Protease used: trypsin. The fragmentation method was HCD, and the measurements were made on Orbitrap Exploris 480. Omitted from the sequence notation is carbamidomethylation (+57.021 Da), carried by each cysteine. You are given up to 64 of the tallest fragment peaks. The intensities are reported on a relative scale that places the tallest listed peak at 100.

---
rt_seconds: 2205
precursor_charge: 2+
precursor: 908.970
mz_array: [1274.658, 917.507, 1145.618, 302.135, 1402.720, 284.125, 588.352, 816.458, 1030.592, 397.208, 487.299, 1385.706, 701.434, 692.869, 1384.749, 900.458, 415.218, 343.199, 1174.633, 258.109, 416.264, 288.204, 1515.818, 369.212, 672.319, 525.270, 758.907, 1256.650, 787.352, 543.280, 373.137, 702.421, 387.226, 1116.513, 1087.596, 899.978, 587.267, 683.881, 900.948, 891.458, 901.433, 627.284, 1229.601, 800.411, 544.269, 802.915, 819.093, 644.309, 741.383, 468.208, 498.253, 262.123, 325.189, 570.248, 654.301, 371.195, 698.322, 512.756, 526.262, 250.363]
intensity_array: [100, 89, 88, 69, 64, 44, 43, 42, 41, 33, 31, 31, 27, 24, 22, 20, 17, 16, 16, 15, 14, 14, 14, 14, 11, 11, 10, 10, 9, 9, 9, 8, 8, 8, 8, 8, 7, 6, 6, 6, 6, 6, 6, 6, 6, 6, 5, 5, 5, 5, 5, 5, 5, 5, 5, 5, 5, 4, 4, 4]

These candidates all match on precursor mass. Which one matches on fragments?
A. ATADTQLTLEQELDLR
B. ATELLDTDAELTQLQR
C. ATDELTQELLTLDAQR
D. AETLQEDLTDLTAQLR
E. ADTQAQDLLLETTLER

Best fit: D

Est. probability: 99%
Peaks accounted for: 288.204 = y2; 416.264 = y3; 487.299 = y4; 588.352 = y5; 701.434 = y6; 816.458 = y7; 917.507 = y8; 1030.592 = y9; 1145.618 = y10; 1274.658 = y11; 1402.720 = y12; 1515.818 = y13; 302.135 = b3; 415.218 = b4; 543.280 = b5; 672.319 = b6; 787.352 = b7; 1116.513 = b10; 1229.601 = b11; 1256.650 = y11-H2O; 1385.706 = y12-NH3; 692.869 = y12-H2O 2+; 800.411 = y14-NH3 2+; 284.125 = b3-H2O; 397.208 = b4-H2O; 525.270 = b5-H2O; 654.301 = b6-H2O; 387.226 = a4; 899.978 = p-H2O 2+; 900.458 = p-NH3 2+; 258.109 = int. QE; 325.189 = int. TLQ-H2O; 343.199 = int. TLQ; 371.195 = int. LQE; 373.137 = int. QED